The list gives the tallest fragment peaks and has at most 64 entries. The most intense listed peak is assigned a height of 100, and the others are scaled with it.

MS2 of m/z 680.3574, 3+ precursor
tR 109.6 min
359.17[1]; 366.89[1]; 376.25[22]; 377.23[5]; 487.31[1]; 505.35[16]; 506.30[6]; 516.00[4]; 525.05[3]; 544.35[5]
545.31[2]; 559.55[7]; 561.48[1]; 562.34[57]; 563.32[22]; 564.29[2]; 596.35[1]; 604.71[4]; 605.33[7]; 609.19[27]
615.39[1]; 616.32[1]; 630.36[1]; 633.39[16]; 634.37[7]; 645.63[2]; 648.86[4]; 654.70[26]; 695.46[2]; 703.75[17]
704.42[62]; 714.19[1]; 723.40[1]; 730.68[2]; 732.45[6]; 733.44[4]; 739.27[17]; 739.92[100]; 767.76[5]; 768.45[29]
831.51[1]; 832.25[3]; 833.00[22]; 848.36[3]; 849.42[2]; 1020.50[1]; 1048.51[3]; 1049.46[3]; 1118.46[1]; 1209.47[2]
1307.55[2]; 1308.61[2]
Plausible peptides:
#1 [TMT6plex]-C[Carbamidomethyl]IDTESLC[Carbamidomethyl]VVAGEK[TMT6plex] (secure, 99%)
Mods: a TMT 6/10/11-plex tag on the N-terminus, carbamidomethylation on C1, carbamidomethylation on C8 and a TMT 6/10/11-plex tag on K14; Calculated monoisotopic mass: 2038.0481 Da; Intensity explained: 44%; Bond coverage: 8 of 13; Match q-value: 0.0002; Protein: Exosome complex component RRP45 (EXOSC9, Q06265); Protein's organism: Homo sapiens; Order not shown by the fragments: C1-E5, S6-L7
Labelled peaks: {"y3": 562.34, "b9++": 654.70, "y3 iso1": 563.32, "y1": 376.25, "b11++": 739.27, "b10++": 703.75, "y4": 633.39, "y2": 505.35, "y4 iso1": 634.37, "y5": 732.45, "y2 iso1": 506.30, "b12++": 767.76, "y1 iso1": 377.23, "b7-H2O++": 516.00, "b8++": 604.71, "b5": 848.36, "b7": 1048.51, "b7++": 525.05}

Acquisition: Sample source (organism): Homo sapiens. Sample conditions: run type: fraction series; strain: Jurkat; material: cells; health: T-cell acute lymphoblastic leukemia cell line; time: 4 hours; tmt channels: vehicle (DMSO) x3, ALV1 1 µM, ALV2 1 µM; fraction: 4. The proteins underwent trypsin digestion. How were the spectra acquired? On Orbitrap Fusion Lumos, using CID. Fragment m/z values are accurate only to about 0.5.